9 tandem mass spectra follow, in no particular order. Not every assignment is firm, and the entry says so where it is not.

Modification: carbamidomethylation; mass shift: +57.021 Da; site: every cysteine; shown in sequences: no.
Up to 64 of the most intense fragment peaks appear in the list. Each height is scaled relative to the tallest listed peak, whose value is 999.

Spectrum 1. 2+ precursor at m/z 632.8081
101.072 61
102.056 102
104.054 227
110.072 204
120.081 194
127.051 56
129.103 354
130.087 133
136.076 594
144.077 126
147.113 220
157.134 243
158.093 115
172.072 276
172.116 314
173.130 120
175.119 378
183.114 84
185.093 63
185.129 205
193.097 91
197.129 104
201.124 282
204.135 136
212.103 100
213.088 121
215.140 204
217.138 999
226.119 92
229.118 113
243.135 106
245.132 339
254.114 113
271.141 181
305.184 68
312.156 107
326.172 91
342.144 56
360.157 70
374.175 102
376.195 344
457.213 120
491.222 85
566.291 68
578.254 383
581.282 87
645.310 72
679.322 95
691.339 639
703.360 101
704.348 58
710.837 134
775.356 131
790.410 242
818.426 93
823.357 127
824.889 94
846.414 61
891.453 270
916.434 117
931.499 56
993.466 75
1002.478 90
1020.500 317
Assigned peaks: y1 (175.119) | y3 (376.195) | y4 (491.222) | y5 (578.254) | y6 (691.339) | y7 (790.410) | y8 (891.453) | y9 (1020.500) | b2 (245.132) | b3 (374.175) | y1-NH3 (158.093) | y9-H2O (1002.478) | b4-H2O (457.213) | a2 (217.138) | int. TV-CO (173.130) | int. TV-H2O (183.114) | int. TV (201.124) | int. LE-CO (215.140) | int. LE (243.135) | immonium E (102.056) | immonium M (104.054)
Best candidate: MLETVISDNSR 0.90
Calculated mass: 1263.6129 Da; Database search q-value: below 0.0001; From protein: DNA-directed RNA polymerase subunit (NCU02103, Q7SDN0); Precursor neutral mass: 1263.602 Da

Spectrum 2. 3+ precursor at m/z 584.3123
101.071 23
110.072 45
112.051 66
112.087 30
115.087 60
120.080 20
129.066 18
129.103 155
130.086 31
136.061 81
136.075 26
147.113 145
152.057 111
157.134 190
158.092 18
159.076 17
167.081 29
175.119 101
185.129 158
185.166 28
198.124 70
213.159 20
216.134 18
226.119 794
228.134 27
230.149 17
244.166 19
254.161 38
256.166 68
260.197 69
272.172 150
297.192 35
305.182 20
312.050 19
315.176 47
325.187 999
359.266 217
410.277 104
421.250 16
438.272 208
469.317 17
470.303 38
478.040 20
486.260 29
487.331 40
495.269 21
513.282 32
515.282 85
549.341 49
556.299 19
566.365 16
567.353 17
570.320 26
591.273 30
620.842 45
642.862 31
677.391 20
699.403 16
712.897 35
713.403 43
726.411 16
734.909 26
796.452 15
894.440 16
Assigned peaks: y1 (175.119) | y2 (272.172) | b2 (185.129) | b3 (256.166) | b5 (470.303) | y1-NH3 (158.092) | y2-H2O (254.161) | y12-H3PO4++ (642.862) | y14-H3PO4++ (734.909) | a2 (157.134) | immonium R-NH3 (112.087)
Best candidate: ALALTSATKPTRTS(ph)PR 0.65; or ALALTS(ph)ATKPTRTSPR 0.15; or ALALT(ph)SATKPTRTSPR 0.10
From protein: Inner centromere protein ARK-binding domain-containing protein (NCU05211, Q7S9C3); Precursor neutral mass: 1749.915 Da

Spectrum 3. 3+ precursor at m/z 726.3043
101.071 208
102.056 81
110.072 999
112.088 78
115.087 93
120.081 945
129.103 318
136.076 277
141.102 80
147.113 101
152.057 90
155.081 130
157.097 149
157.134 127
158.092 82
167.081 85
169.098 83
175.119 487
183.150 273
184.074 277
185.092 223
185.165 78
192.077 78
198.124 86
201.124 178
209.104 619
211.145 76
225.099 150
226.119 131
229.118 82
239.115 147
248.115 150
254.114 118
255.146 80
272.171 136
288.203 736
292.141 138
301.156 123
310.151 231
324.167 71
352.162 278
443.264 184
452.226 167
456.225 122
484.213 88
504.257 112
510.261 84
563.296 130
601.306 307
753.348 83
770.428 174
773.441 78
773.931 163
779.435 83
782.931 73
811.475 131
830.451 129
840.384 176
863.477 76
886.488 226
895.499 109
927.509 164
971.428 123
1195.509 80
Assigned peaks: y1 (175.119) | y3 (452.226) | y6 (753.348) | y7 (840.384) | y8 (971.428) | y10 (1195.509) | y1-NH3 (158.092) | b2-H3PO4 (167.081) | b3-H3PO4 (254.114) | immonium H (110.072) | immonium R-NH3 (112.088) | immonium Y (136.076)
Best candidate: S(ph)PSMADSILSHMSSVDYNR 0.40; or SPSMADS(ph)ILSHMSSVDYNR 0.25; or SPS(ph)MADSILSHMSSVDYNR 0.20; or SPSMADSILS(ph)HMSSVDYNR 0.05
From protein: non-specific serine/threonine protein kinase (stk-22, Q1K5E5); Precursor neutral mass: 2175.891 Da

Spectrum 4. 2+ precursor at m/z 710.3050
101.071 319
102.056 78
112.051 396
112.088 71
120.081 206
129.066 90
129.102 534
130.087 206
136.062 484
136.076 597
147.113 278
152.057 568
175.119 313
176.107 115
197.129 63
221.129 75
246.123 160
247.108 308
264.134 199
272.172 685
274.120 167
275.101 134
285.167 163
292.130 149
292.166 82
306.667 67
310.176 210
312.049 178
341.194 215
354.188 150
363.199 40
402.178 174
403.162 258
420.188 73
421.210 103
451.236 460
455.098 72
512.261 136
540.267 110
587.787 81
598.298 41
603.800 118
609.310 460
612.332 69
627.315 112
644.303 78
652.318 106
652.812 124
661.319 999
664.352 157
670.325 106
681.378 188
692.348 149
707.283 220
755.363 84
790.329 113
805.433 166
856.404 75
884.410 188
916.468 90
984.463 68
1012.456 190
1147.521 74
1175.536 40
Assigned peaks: y1 (147.113) | y2 (310.176) | b2 (285.167) | y1-H2O (129.102) | y1-NH3 (130.087) | y2-H2O (292.166) | y3-NH3 (421.210) | b3-H3PO4 (354.188) | b4-H3PO4 (540.267) | b6-H3PO4 (755.363) | b7-H3PO4 (884.410) | b8-H3PO4 (1012.456) | b9-H3PO4 (1175.536) | parent-H3PO4++ (661.319) | int. WSQ (402.178) | immonium Q (101.071) | immonium E (102.056) | immonium R-NH3 (112.088) | immonium Y (136.076)
Best candidate: RQS(ph)WSQEQYK 0.90; or RQSWS(ph)QEQYK 0.10
Calculated mass: 1418.5980 Da; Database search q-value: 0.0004; From protein: Uncharacterized protein (NCU11323, A7UWT3); Precursor neutral mass: 1418.595 Da

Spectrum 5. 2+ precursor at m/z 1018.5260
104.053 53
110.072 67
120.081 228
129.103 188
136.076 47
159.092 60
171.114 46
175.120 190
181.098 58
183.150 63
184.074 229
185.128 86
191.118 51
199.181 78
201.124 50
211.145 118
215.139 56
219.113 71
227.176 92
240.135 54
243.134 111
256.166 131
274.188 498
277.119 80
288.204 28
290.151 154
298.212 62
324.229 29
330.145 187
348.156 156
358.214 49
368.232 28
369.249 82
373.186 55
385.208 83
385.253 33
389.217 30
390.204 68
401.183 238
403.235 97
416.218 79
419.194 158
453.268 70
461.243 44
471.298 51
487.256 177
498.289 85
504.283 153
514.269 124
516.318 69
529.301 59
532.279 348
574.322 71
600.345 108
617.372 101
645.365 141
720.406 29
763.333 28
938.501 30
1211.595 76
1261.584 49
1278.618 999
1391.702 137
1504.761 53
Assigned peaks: y1 (175.120) | y2 (274.188) | y3 (389.217) | y11 (1278.618) | y12 (1391.702) | b2 (277.119) | b3 (348.156) | b4 (419.194) | b5 (532.279) | b6 (645.365) | y11-NH3 (1261.584) | b3-H2O (330.145) | b4-H2O (401.183) | b5-H2O (514.269) | a5 (504.283) | a6 (617.372) | int. GL (171.114) | int. IP-CO (183.150) | int. AL (185.128) | int. FA-CO (191.118) | int. LL-CO (199.181) | int. IP (211.145) | int. FA (219.113) | int. LL (227.176) | int. AAL (256.166) | int. FAA (290.151) | int. ALL (298.212) | int. LIP (324.229) | int. AALL (369.249) | int. FAAL (403.235) | immonium F (120.081)
Best candidate: EFAALLIPSGLVCFEDVR 0.99
Calculated mass: 2035.0448 Da; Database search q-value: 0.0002; From protein: poly(A)-specific ribonuclease (NCU09001, Q7S2W9); Precursor neutral mass: 2035.037 Da

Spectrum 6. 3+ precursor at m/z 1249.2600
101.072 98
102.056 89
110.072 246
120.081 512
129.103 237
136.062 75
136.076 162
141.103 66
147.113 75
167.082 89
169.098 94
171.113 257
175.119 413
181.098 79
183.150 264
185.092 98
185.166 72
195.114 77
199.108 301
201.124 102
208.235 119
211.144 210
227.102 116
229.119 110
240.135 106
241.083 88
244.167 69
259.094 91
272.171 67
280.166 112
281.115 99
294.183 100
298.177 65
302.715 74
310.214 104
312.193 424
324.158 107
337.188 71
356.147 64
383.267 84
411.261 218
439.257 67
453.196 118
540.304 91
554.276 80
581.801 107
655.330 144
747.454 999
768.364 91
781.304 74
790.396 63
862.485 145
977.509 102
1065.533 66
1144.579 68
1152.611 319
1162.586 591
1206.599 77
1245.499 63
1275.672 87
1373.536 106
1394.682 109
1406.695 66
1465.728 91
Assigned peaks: y1 (175.119) | y6 (747.454) | y7 (862.485) | y8 (977.509) | y10 (1206.599) | y12 (1394.682) | y13 (1465.728) | b2 (199.108) | b3 (312.193) | b4 (411.261) | b5 (540.304) | b6 (655.330) | b2-H2O (181.098) | b3-H2O (294.183) | a2 (171.113) | a4 (383.267) | int. PLS-H2O (280.166) | int. PLS (298.177) | int. PIV (310.214) | int. PIVE (439.257) | immonium Q (101.072) | immonium E (102.056) | immonium Y (136.076)
Best candidate: TPIVEDYSAGNINDITS(ph)PLSLASTTQDDPAYLKR 0.45; or TPIVEDYSAGNINDITSPLS(ph)LASTTQDDPAYLKR 0.20; or TPIVEDYS(ph)AGNINDITSPLSLASTTQDDPAYLKR 0.10; or TPIVEDYSAGNINDIT(ph)SPLSLASTTQDDPAYLKR 0.05
From protein: Rho GTPase activator Rga (NCU07688, V5INV2); Precursor neutral mass: 3744.758 Da

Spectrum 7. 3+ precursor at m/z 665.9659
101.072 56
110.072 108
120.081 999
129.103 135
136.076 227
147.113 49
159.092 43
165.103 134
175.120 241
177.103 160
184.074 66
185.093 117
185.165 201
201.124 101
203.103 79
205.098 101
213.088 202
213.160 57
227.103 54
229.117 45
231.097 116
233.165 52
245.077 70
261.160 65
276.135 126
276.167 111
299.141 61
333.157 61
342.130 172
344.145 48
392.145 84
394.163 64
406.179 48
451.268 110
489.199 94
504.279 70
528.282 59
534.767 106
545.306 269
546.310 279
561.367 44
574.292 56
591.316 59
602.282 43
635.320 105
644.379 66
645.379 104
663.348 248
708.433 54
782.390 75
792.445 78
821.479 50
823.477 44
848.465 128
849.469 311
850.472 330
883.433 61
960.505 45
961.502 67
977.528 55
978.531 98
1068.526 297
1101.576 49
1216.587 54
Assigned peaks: y1 (175.120) | y2 (276.167) | y4 (504.279) | y5 (635.320) | y6 (782.390) | y7 (883.433) | b2 (231.097) | b3 (394.163) | b2-H2O (213.088) | a2 (203.103) | immonium F (120.081) | immonium Y (136.076)
Best candidate: TEYYICGPETFMVETR 0.99
Calculated mass: 1994.8754 Da; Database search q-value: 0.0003; From protein: nitric oxide dioxygenase (NCU10051, Q7S074); Precursor neutral mass: 1994.876 Da

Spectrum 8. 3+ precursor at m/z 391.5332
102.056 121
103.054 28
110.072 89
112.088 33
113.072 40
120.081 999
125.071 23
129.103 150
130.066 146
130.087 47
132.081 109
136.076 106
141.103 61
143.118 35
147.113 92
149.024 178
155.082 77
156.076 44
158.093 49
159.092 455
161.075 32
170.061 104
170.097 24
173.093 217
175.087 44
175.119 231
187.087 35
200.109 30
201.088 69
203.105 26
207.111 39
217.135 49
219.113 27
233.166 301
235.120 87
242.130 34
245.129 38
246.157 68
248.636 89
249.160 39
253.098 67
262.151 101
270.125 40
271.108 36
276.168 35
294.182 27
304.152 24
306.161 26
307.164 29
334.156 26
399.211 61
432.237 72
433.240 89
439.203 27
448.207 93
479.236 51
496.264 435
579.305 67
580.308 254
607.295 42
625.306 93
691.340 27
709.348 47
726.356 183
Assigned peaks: y1 (175.119) | y2 (262.151) | y3 (399.211) | y3++ (200.109) | y4 (496.264) | y4++ (248.636) | y5 (625.306) | y6 (726.356) | y1-NH3 (158.093) | y4-NH3 (479.236) | y5-H2O (607.295) | y5-H2O++ (304.152) | y7-NH3++ (448.207) | a2 (233.166) | int. PH (235.120) | immonium E (102.056) | immonium H (110.072) | immonium R-NH3 (112.088) | immonium F (120.081) | immonium W (159.092)
Best candidate: FIWTEPHSR 0.99
Calculated mass: 1171.5774 Da; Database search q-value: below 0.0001; From protein: 60S ribosomal export protein NMD3 (NCU08663, Q7S8P0); Precursor neutral mass: 1171.578 Da

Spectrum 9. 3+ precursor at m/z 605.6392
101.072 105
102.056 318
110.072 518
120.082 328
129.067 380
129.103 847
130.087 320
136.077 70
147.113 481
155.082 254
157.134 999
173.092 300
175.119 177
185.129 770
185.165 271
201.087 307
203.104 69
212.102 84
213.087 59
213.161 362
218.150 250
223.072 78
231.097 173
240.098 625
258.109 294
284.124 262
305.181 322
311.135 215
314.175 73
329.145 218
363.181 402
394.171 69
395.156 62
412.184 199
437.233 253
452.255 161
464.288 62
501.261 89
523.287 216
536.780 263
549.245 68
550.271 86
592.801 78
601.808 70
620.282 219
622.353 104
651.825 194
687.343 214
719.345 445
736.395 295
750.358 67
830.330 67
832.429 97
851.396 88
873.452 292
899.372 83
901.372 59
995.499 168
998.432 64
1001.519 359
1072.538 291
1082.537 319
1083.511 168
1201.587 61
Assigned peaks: y1 (147.113) | y2 (218.150) | y3 (305.181) | y4 (452.255) | y5 (523.287) | y6 (622.353) | y7 (736.395) | y8 (873.452) | y8++ (437.233) | y10 (1001.519) | y10++ (501.261) | y11 (1072.538) | y11++ (536.780) | y12 (1201.587) | y13++ (651.825) | y14++ (687.343) | b2 (185.129) | b3 (314.175) | y1-H2O (129.103) | y1-NH3 (130.087) | a2 (157.134) | int. AG (129.067) | int. AT-H2O (155.082) | int. AT (173.092) | int. AE (201.087) | int. TE-CO (203.104) | int. TE-H2O (213.087) | int. TE (231.097) | int. EQ-H2O (240.098) | int. EQ (258.109) | int. AEQ-H2O (311.135) | int. AEQ (329.145) | immonium Q (101.072) | immonium E (102.056) | immonium H (110.072) | immonium F (120.082)
Best candidate: LAEQATEAGAHNVAFSAK 0.99
Calculated mass: 1813.8959 Da; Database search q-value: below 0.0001; From protein: Coatomer subunit beta' (NCU07319, Q7SA43); Precursor neutral mass: 1813.896 Da

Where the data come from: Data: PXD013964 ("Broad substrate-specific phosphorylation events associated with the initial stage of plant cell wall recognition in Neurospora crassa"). The sample was sourced from Neurospora crassa. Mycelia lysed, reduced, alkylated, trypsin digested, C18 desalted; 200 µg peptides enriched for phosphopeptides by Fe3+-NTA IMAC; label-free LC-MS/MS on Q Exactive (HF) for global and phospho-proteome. Proteolytic enzyme: trypsin.